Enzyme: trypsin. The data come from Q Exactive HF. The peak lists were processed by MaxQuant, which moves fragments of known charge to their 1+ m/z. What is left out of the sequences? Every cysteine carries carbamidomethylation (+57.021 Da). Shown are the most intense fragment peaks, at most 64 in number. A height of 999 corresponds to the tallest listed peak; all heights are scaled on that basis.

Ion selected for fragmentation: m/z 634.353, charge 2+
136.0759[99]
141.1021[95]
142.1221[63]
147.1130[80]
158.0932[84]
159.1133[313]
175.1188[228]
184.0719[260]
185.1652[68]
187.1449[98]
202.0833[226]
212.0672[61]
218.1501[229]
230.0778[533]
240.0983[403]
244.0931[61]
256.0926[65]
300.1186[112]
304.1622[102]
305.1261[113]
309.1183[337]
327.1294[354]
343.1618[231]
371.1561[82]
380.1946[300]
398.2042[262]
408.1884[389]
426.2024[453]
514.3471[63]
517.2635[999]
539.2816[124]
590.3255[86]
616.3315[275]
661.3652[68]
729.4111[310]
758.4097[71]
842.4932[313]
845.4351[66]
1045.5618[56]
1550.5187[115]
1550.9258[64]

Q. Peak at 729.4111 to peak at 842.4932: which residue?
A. The gap is 113.0821, which matches leucine or isoleucine (L/I), residue mass 113.0841.

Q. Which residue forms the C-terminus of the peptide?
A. Lysine, i.e. K.

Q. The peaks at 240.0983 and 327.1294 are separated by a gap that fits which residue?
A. The spacing of 87.0311 matches serine (S), whose residue mass is 87.0320.

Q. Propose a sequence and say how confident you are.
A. [Gln->pyro-Glu]-QQSVIIVPSDAK
Probability correct: 0.90
Competing matches: none

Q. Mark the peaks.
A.
517.26  y5
426.20  b4
240.10  b2
408.19  b4-H2O
327.13  b3
309.12  b3-H2O
842.49  y8
729.41  y7
616.33  y6
398.20  a4
218.15  y2
539.28  b5
300.12  internal PSD
371.16  internal PSDA
147.11  y1

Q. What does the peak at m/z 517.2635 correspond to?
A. mz=517.2635; ion=y5; description=the last 5 residues (PSDAK), charge 1+

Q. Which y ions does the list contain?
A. y1, y2, y5, y6, y7 and y8.